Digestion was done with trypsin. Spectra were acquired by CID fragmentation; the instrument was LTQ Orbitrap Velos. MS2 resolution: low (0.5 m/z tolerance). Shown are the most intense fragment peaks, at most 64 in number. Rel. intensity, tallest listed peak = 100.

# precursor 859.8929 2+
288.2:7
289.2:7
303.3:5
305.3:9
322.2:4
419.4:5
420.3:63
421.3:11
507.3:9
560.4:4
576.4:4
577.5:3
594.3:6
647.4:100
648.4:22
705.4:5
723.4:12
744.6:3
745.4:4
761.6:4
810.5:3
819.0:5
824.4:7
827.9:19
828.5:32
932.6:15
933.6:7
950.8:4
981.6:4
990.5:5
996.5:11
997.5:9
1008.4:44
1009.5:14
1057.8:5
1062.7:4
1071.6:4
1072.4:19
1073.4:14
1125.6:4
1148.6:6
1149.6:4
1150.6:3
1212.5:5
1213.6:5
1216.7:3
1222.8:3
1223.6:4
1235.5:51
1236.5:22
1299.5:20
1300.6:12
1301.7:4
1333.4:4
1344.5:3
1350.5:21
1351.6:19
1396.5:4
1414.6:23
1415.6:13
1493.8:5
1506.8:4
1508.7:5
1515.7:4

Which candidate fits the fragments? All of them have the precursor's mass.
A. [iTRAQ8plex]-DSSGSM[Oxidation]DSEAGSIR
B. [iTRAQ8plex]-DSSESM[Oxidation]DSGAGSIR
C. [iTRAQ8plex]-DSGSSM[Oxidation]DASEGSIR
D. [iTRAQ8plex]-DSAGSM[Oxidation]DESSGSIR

Answer: B
Matched b and y ions stand at 10 for A, 15 for B, 9 for C and 7 for D.

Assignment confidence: confident
Annotated peaks:
| m/z | ion |
|---|---|
| 288.2 | y2 |
| 420.3 | b1 |
| 421.3 | b1 13C |
| 507.3 | b2 |
| 560.4 | y6 |
| 576.4 | b3-H2O |
| 594.3 | b3 |
| 647.4 | y7 |
| 648.4 | y7 13C |
| 705.4 | b4-H2O |
| 723.4 | b4 |
| 745.4 | y8-NH3 |
| 810.5 | b5 |
| 996.5 | y10 |
| 1072.4 | b7 |
| 1073.4 | b7 13C |
| 1125.6 | y11 |
| 1212.5 | y12 |
| 1216.7 | b9 |
| 1299.5 | y13 |
| 1300.6 | y13 13C |
| 1344.5 | b11 |
| 1414.6 | b12-NH3 |
| 1415.6 | b12-NH3 13C |